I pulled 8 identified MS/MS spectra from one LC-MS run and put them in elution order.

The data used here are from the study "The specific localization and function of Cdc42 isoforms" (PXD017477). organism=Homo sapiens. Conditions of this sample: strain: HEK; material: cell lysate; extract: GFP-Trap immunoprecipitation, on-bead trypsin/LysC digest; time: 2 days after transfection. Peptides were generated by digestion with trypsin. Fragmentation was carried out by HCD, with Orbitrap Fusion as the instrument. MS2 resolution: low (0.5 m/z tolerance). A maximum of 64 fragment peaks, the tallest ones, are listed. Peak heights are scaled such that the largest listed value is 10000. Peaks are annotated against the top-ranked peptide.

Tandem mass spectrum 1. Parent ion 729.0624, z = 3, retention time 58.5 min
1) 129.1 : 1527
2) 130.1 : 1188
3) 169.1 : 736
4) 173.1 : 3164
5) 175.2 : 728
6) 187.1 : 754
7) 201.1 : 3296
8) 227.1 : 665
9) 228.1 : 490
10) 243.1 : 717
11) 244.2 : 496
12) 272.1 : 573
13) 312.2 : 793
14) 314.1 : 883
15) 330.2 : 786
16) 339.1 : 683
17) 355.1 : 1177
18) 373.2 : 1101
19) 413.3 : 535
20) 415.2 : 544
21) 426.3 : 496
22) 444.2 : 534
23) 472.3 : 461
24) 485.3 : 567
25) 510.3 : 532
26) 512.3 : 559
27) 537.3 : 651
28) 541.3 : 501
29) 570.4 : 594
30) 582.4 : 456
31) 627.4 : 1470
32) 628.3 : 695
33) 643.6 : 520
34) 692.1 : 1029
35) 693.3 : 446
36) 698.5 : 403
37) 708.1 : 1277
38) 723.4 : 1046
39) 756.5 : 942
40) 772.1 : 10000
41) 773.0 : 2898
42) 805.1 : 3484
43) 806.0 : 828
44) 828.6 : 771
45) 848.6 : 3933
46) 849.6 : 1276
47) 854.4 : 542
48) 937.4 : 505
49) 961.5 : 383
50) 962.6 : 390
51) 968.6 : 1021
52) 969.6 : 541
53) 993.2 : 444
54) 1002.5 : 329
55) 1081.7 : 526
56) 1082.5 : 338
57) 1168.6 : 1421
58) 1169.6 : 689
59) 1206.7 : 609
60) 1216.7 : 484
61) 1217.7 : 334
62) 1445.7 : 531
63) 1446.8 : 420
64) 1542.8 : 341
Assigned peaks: y1-H2O = 129.1, a2 = 173.1, b2 = 201.1, b3 = 314.1, a4 = 373.2, b5-H2O = 512.3, y16++ = 772.1, y17++ = 828.6, y20++ = 993.2, y15 = 1445.7, y15 isotope = 1446.8, y16 = 1542.8
Interpretation: TVLSELPPAATGSGLATNVCRK (90%)

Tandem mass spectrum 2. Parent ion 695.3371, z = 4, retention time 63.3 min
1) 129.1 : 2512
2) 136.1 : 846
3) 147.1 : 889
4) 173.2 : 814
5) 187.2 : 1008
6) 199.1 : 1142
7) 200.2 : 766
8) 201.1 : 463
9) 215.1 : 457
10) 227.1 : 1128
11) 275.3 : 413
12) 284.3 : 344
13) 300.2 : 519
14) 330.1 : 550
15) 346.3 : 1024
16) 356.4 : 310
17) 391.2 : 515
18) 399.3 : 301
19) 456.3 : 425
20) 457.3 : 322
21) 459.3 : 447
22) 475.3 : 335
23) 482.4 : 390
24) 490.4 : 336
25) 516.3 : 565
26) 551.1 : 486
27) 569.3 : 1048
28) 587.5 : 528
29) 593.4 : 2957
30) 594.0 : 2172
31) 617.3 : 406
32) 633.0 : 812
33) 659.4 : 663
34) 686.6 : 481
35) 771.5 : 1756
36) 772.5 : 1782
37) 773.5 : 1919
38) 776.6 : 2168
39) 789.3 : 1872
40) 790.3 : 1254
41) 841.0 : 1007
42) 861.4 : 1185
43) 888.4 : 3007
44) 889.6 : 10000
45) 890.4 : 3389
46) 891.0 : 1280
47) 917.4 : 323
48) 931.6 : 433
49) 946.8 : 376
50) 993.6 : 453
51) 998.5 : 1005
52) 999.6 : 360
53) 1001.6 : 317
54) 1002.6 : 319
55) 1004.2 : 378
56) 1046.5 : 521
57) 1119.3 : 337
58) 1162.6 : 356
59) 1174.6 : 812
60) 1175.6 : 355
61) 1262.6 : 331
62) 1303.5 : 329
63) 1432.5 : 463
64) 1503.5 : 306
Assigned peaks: y1-H2O = 129.1, immonium Y = 136.1, y1 = 147.1, y2 = 275.3, b3 = 300.2, y6++ = 330.1, y3 = 346.3, b4 = 399.3, b5 = 456.3, y4 = 475.3, b6 = 569.3, y16+++ = 593.4, y6 = 659.4, b8-H2O = 771.5, y14++ = 776.6, b8 = 789.3, y15++ = 841.0, y8 = 861.4, b9 = 888.4, y16++ = 889.6, b17++ = 891.0, y9 = 998.5, y9 isotope = 999.6, b10 = 1001.6, y11 = 1262.6
Interpretation: SPDVGLYGVIPECGETYHSDLAEAKK (90%)

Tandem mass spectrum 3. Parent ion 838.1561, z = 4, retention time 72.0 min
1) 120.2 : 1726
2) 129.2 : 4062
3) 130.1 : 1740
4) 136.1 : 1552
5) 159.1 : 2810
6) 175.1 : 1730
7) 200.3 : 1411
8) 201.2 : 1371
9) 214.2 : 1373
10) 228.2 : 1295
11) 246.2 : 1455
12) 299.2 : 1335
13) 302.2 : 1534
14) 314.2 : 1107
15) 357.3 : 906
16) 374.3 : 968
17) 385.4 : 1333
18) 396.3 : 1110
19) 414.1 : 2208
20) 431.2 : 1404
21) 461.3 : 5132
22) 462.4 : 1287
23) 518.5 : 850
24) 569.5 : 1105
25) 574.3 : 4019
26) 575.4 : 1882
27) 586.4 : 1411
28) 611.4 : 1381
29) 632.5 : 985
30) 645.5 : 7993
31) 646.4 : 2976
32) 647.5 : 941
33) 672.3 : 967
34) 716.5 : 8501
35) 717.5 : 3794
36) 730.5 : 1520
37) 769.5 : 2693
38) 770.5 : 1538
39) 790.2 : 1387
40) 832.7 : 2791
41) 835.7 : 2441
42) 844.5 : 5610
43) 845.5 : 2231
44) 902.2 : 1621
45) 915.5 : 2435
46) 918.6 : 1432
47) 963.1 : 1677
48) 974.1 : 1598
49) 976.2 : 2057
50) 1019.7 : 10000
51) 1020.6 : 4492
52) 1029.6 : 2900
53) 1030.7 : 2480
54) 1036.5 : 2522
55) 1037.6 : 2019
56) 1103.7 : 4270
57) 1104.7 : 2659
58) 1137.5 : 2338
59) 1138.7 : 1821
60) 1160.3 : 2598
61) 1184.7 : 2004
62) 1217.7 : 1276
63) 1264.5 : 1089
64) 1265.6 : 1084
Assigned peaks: immonium Y = 136.1, y1 = 175.1, a2 = 214.2, y2-H2O = 228.2, y2 = 246.2, y3 = 374.3, y4 = 461.3, y4 isotope = 462.4, y5 = 574.3, y5 isotope = 575.4, y6 = 645.5, y6 isotope = 646.4, y7 = 716.5, y7 isotope = 717.5, y8 = 844.5, y8 isotope = 845.5, y9 = 915.5, y10 = 1029.6
Interpretation: KIYCVACQELDSDVDKDNPALNAQAALSQAR (90%)

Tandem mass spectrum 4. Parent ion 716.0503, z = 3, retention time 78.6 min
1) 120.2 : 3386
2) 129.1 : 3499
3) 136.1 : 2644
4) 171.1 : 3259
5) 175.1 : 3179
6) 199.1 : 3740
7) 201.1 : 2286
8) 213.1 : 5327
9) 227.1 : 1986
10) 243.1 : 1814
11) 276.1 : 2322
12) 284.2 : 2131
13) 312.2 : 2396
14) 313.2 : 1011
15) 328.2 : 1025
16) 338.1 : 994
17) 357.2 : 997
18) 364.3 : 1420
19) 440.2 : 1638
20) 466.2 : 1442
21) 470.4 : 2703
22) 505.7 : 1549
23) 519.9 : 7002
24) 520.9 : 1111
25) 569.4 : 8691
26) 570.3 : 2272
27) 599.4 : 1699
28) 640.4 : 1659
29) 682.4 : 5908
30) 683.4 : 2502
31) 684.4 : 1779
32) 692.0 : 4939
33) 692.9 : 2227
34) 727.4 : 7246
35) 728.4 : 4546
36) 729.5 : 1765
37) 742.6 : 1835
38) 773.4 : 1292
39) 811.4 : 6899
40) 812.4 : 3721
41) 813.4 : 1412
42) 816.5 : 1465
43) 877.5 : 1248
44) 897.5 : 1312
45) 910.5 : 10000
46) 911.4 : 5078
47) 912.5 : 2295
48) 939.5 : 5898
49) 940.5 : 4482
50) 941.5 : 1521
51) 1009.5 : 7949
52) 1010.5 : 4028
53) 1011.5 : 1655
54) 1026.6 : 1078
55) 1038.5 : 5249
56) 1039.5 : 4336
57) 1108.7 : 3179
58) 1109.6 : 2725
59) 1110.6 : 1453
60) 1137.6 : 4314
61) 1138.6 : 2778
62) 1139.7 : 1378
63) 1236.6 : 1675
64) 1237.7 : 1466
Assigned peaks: immonium Y = 136.1, y1 = 175.1, y2 = 338.1, b6++ = 364.3, y3 = 466.2, b8++ = 470.4, b9++ = 519.9, b10++ or y4 = 569.4, b5 = 599.4, y5 = 682.4, y5 isotope = 683.4, b6 = 727.4, y6 = 811.4, y6 isotope = 812.4, y7 = 910.5, y7 isotope = 911.4, b8 = 939.5, b8 isotope = 940.5, y8 = 1009.5, y8 isotope = 1010.5, b9 = 1038.5, b9 isotope = 1039.5, y9 = 1108.7, y9 isotope = 1109.6, b10 = 1137.6, b10 isotope = 1138.6, b11 = 1236.6, b11 isotope = 1237.7
Interpretation: TIREVQPDVVVVELCQYR (90%)

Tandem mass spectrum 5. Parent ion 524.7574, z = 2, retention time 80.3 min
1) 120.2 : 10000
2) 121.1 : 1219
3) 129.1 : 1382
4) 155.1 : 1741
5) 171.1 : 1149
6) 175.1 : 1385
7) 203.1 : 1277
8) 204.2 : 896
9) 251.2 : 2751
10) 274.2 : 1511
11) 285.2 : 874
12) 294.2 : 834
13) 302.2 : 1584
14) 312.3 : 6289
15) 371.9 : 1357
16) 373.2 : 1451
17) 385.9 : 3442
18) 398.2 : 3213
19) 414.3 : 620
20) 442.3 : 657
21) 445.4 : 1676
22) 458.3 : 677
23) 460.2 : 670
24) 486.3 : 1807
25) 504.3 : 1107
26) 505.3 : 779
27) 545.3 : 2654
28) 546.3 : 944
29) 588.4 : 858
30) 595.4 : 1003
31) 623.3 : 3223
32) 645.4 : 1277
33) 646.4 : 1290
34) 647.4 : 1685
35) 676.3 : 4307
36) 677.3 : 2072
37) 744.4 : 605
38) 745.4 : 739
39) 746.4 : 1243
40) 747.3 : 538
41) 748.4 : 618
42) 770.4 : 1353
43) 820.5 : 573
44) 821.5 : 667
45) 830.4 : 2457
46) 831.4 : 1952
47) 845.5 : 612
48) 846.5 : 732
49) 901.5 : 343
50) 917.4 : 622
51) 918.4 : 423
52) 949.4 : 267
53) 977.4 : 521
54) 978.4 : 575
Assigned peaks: y1 or a2 = 175.1, b2 = 203.1, a3 = 274.2, b3 = 302.2, a6 = 588.4, y5 = 646.4, b7 = 745.4, y8 = 949.4
Interpretation: VCVTNVEER (90%)

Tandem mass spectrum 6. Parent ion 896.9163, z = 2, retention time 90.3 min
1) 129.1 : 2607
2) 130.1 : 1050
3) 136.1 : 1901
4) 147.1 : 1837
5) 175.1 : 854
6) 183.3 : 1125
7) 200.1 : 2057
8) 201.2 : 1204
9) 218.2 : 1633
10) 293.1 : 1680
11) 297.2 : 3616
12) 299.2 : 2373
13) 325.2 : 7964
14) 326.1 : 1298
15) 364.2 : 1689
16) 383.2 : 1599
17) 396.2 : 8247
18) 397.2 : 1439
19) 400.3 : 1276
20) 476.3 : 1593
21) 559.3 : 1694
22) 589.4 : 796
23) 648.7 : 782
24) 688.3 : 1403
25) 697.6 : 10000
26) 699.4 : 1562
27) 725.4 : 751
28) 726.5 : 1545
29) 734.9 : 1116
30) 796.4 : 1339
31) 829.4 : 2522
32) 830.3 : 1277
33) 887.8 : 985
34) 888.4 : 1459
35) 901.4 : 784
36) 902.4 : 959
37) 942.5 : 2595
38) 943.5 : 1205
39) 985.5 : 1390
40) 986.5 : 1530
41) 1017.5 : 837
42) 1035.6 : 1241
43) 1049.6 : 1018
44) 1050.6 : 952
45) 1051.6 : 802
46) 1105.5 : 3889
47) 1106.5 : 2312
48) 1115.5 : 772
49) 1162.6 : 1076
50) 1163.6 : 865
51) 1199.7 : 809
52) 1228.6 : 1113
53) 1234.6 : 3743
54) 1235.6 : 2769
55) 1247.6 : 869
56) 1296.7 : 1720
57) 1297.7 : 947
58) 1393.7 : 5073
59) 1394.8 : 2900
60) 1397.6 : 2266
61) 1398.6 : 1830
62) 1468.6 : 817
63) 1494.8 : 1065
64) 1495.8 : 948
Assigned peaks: y1-H2O = 129.1, immonium Y = 136.1, y1 = 147.1, y2-H2O = 200.1, y2 = 218.2, a3 = 297.2, b3 = 325.2, b4 = 396.2, b4 isotope = 397.2, y4 = 476.3, b5 = 559.3, y5 = 589.4, b6 = 688.3, y11++ = 699.4, y6 = 726.5, y12++ = 734.9, y7 = 829.4, y7 isotope = 830.3, precursor-H2O++ = 887.8, y8 = 942.5, y8 isotope = 943.5, y9 = 1105.5, y9 isotope = 1106.5, y10 = 1234.6, y10 isotope = 1235.6, y11 = 1397.6, y11 isotope = 1398.6, y12 = 1468.6
Interpretation: [-17.0265]-QNVAYEYLCHLEEAK (90%)

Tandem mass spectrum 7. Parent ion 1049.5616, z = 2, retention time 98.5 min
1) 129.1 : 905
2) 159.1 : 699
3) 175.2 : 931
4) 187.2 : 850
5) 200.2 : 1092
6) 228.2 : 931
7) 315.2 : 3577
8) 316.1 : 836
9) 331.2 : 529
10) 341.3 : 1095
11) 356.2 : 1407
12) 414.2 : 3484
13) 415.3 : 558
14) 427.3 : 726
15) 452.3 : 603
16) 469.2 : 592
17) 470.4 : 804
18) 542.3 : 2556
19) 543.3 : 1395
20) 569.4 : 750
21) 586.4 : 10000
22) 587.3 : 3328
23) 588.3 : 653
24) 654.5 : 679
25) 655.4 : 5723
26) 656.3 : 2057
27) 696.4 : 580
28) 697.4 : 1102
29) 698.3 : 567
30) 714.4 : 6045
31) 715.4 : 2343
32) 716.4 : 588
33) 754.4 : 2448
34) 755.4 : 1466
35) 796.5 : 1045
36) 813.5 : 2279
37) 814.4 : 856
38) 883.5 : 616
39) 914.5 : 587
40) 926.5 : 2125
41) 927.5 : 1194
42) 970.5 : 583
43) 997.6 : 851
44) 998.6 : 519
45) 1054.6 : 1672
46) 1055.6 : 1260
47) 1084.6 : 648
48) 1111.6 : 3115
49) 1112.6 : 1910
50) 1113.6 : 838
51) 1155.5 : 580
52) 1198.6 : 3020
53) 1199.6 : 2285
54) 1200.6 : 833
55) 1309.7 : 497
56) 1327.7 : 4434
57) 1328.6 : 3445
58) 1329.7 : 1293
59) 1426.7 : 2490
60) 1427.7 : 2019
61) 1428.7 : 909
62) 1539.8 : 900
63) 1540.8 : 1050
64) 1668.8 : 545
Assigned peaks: y1 = 175.2, a2 = 200.2, b2 = 228.2, y2 = 331.2, b3 = 356.2, y3-NH3 = 427.3, y5 = 655.4, y5 isotope = 656.3, y6 = 754.4, y6 isotope = 755.4, b7-H2O = 796.5, b12-NH3 = 1327.7, b12-NH3 isotope = 1328.6, b13-NH3 = 1426.7, b13-NH3 isotope = 1427.7, b14-H2O = 1539.8, b14-NH3 = 1540.8
Interpretation: LNQCNLQTQTVTVNPIRR (90%)

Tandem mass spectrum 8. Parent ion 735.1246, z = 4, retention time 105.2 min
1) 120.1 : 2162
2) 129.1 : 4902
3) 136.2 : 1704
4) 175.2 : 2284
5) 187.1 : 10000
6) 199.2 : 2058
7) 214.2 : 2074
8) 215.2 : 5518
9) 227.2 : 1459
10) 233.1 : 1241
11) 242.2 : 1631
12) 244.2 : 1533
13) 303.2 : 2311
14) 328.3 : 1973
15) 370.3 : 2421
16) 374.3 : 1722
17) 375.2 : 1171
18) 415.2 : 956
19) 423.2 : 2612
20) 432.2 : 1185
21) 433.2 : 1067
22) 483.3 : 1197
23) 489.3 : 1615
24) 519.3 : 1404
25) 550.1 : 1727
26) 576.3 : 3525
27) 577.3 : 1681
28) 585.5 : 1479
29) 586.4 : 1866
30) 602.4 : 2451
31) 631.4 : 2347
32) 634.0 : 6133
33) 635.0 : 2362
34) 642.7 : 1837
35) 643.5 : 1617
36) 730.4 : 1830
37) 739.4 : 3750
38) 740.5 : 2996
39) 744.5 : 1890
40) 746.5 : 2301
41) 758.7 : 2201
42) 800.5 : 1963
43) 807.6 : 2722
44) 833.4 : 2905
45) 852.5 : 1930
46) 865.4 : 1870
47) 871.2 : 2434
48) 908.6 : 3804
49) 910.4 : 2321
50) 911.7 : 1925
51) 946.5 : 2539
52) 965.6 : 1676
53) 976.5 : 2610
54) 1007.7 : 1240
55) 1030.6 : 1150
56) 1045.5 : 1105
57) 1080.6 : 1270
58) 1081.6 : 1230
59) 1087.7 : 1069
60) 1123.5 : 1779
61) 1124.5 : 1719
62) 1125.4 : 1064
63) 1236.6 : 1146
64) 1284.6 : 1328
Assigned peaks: immonium F = 120.1, y1 = 175.2, a2 = 187.1, b2 = 215.2, y2 = 303.2, b3 = 328.3, y6++ = 370.3, y3 = 374.3, y8++ = 483.3, y4 = 489.3, y15+++ = 576.3, y5 = 602.4, y6 = 739.4, b7-H2O = 746.5, y14++ = 807.6, y22+++ = 833.4, y7 = 852.5, y24+++ = 908.6, y25+++ = 946.5, y8 = 965.6, b9 = 1007.7, y9 = 1080.6, y19++ = 1087.7, y11 = 1284.6
Interpretation: TLLIVSHDQGFLDDVCTDIIHLDAQR (90%)